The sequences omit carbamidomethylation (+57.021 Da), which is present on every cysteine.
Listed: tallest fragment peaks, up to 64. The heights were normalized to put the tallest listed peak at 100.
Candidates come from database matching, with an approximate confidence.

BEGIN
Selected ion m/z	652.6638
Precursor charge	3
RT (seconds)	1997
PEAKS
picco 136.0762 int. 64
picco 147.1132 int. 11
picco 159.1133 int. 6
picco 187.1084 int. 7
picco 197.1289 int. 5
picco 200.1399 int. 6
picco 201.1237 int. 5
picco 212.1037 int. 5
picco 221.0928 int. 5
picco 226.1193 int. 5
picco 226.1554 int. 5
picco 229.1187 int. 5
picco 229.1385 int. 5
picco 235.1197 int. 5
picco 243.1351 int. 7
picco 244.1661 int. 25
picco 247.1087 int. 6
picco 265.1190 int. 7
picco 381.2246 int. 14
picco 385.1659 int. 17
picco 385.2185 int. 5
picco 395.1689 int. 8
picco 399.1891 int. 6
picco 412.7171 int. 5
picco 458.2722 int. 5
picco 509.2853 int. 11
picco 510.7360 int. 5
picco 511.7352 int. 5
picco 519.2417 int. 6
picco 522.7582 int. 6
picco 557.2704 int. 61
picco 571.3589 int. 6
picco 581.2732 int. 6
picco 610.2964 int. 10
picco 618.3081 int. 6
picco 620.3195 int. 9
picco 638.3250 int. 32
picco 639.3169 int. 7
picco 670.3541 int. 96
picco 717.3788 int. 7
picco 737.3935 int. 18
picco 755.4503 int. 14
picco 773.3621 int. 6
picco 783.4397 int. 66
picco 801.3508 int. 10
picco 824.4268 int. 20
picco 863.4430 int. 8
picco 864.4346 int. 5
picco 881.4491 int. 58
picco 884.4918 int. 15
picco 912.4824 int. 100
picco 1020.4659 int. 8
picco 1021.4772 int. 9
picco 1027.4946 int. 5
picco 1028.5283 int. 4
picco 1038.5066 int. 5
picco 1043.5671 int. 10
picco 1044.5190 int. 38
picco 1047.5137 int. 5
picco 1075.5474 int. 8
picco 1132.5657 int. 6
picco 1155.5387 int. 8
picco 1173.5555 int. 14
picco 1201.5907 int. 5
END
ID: RVEGDLLEYGSVEQHPK (prob. 0.99)
Elemental formula: C85H134N24O29
Precursor error: -2.7 ppm
Bond coverage: 13 of 16
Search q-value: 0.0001
Source protein: Translation initiation factor IF-3 (infC, P0A132)
Residues: 151-167
Order not fixed by the main ion series: R1-E3, G4-D5
What each peak is: [(136.0762, "imm. Y"), (147.1132, "y1"), (159.1133, "SV-CO internal"), (187.1084, "SV internal"), (201.1237, "VE-CO internal"), (221.0928, "YG internal"), (226.1554, "y2-H2O"), (229.1187, "VE internal"), (235.1197, "HP internal"), (243.1351, "LE internal"), (244.1661, "y2"), (381.2246, "y3"), (385.2185, "b3"), (395.1689, "EQH internal"), (412.7171, "y7++"), (509.2853, "y4"), (522.7582, "y9++"), (557.2704, "b5"), (610.2964, "b11++"), (620.3195, "y5-H2O"), (638.3250, "y5"), (670.3541, "b6"), (737.3935, "y6"), (783.4397, "b7"), (824.4268, "y7"), (863.4430, "y8-H2O"), (864.4346, "y8-NH3"), (881.4491, "y8"), (912.4824, "b8"), (1027.4946, "y9-NH3"), (1044.5190, "y9"), (1075.5474, "b9"), (1132.5657, "b10"), (1155.5387, "y10-H2O"), (1173.5555, "y10"), (1201.5907, "b11-H2O")]
Probably mixed in: RTTVITQGADPVVVAEDGK, 3+, precursor 652.69. Ions: b4 458.2722, y5 519.2417, b5 571.3589, y6 618.3081, y7 717.3788, y10 1028.5283

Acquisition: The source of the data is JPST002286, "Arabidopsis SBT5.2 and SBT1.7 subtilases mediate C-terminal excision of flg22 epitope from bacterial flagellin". The digesting enzyme was trypsin. Instrument and fragmentation method: Q Exactive, HCD.